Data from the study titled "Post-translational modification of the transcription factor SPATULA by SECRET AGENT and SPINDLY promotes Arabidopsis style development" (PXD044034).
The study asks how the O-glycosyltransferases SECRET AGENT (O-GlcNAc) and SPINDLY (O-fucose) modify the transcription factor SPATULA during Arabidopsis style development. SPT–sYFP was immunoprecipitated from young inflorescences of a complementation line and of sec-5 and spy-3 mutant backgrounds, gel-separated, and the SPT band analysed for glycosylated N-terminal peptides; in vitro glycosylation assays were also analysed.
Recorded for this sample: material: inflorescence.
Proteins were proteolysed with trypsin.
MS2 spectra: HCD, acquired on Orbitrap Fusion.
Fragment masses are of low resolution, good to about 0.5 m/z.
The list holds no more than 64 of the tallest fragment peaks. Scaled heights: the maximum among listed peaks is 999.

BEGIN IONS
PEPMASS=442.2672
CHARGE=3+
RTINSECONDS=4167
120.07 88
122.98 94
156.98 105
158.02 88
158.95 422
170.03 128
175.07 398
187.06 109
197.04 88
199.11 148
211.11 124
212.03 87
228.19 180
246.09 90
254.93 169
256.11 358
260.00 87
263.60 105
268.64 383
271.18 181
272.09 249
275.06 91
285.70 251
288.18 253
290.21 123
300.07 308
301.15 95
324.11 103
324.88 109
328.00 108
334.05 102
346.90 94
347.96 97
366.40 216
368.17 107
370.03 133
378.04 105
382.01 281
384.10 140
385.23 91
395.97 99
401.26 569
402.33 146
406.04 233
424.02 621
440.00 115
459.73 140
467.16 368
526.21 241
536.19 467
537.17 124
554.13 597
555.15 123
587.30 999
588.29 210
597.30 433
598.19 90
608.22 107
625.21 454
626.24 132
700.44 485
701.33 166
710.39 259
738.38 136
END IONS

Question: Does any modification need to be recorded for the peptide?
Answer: No modifications to list.

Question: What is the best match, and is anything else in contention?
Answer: RVPNSALWLLR (99%)

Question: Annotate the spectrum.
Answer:
  158.95 immonium W
  175.07 y1
  256.11 b2
  268.64 b5-H2O++
  288.18 y2
  401.26 y3
  402.33 y3 isotope
  467.16 b4
  554.13 b5
  555.15 b5 isotope
  587.30 y4
  588.29 y4 isotope
  625.21 b6
  626.24 b6 isotope
  700.44 y5
  701.33 y5 isotope
  738.38 b7